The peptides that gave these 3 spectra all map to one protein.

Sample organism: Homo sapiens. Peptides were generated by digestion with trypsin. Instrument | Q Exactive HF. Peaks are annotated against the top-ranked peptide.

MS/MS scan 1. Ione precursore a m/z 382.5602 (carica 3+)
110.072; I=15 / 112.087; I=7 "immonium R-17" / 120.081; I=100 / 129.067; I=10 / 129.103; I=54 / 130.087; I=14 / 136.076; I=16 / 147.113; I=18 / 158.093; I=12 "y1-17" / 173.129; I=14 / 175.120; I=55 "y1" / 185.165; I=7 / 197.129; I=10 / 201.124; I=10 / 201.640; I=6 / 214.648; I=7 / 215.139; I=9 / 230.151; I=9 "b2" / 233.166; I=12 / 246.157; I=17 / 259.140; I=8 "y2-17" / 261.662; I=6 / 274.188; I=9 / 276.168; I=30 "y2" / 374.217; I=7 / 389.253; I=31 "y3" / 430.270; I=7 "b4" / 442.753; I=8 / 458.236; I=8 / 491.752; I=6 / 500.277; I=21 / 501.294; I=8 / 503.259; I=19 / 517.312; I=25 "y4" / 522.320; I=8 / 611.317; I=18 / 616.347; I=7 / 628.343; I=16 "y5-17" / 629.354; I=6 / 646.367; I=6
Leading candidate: TKSLAQQLTR (high)

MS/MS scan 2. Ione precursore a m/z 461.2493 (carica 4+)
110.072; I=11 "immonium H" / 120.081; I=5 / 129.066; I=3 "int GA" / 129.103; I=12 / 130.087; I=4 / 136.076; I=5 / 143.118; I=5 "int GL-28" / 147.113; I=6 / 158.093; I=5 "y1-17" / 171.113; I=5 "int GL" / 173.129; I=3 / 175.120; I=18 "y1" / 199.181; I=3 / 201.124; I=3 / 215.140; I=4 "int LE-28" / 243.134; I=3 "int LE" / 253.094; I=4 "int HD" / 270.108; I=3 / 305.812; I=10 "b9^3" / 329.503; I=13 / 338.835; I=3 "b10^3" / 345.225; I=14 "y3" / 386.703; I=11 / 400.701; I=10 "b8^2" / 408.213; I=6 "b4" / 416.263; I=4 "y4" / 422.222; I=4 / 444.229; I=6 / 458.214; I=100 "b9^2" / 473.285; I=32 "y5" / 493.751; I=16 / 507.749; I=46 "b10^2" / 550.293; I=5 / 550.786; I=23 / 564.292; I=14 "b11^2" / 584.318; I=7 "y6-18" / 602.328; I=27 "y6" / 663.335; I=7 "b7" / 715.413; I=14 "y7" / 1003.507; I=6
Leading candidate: GGRHPSAHDVILEGAGLR (high)

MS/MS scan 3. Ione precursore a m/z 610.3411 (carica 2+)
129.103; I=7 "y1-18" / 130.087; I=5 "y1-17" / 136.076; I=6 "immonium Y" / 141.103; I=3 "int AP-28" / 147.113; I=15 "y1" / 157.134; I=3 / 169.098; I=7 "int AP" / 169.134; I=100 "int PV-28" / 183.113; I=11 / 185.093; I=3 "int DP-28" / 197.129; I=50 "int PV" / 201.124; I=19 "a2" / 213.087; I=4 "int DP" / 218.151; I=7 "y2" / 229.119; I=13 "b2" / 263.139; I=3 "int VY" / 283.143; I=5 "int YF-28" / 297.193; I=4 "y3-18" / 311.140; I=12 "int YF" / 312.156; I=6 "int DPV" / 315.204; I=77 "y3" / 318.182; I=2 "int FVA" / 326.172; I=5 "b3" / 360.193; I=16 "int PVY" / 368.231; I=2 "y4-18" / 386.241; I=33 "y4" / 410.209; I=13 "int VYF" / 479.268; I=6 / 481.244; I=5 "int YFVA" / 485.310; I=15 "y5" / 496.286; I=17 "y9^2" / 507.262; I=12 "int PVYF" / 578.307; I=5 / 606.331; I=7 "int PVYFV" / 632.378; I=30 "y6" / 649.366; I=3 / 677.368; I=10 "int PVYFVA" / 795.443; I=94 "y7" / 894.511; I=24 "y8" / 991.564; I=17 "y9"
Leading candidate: LDPVYFVAPAK (high)

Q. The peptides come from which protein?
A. Laminin subunit gamma-2 (LAMC2, Q13753).

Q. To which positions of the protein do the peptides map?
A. LDPVYFVAPAK (246-256), GGRHPSAHDVILEGAGLR (278-295), TKSLAQQLTR (823-832).

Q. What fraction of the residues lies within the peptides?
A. Of the 1193 residues in the protein, the peptides cover 39, or 3%.